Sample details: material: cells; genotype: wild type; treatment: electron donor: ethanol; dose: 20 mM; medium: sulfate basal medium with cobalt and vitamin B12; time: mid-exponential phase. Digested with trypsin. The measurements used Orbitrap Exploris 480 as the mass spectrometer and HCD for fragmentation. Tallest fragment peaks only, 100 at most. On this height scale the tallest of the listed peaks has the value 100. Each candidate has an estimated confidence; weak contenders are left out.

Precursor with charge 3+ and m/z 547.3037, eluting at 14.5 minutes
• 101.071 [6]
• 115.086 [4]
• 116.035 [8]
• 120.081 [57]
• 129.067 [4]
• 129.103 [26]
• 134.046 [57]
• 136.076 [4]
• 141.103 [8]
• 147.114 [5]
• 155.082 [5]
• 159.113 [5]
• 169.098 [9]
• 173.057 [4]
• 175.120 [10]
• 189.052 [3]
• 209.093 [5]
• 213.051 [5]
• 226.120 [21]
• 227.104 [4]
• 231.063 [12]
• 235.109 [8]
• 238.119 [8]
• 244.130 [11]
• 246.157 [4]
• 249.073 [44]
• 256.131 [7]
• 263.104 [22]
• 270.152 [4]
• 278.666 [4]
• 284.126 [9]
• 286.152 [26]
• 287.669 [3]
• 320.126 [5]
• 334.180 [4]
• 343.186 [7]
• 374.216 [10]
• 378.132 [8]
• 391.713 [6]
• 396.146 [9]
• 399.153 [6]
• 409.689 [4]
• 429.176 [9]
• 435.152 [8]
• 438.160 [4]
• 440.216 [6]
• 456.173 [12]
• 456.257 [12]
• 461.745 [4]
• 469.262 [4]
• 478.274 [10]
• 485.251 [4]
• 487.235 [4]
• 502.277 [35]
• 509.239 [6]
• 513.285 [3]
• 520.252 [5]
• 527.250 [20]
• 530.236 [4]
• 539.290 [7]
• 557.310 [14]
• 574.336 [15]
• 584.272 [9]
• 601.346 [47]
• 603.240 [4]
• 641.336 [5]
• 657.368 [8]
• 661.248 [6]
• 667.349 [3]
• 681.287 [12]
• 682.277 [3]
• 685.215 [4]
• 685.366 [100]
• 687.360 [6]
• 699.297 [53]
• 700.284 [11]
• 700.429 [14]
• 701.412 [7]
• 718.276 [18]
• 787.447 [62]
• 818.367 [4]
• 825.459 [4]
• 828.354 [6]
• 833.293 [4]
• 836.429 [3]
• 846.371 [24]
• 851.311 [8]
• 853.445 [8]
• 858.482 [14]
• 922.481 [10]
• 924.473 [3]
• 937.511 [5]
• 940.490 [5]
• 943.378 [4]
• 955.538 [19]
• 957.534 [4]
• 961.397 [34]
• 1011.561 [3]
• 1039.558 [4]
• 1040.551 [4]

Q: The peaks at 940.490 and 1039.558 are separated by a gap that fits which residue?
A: Gap of 99.068 observed, consistent with residue mass 99.068 for valine (V).

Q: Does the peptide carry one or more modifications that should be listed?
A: None.

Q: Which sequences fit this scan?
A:
  ARIDTQPASVVQQAR 0.99

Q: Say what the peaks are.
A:
101.071,imm Q
175.120,y1
238.119,int PAS-H2O
246.157,y2
256.131,int PAS
270.152,b5-H2O++
334.180,b6-H2O++
343.186,b6++
374.216,y3
391.713,b7++
456.257,b4
461.745,b9-H2O++
469.262,y9-H2O++
478.274,y9++
485.251,y4-NH3
502.277,y4
557.310,b5
601.346,y5
641.336,y12-H2O++
657.368,a6
667.349,b6-H2O
685.366,b6
787.447,y7
836.429,b8-NH3
858.482,y8
922.481,b9-H2O
940.490,b9
955.538,y9
1011.561,a10
1039.558,b10

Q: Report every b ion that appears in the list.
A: b4, b5, b6, b7, b9 and b10.

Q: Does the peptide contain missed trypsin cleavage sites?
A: 1 missed, following R2.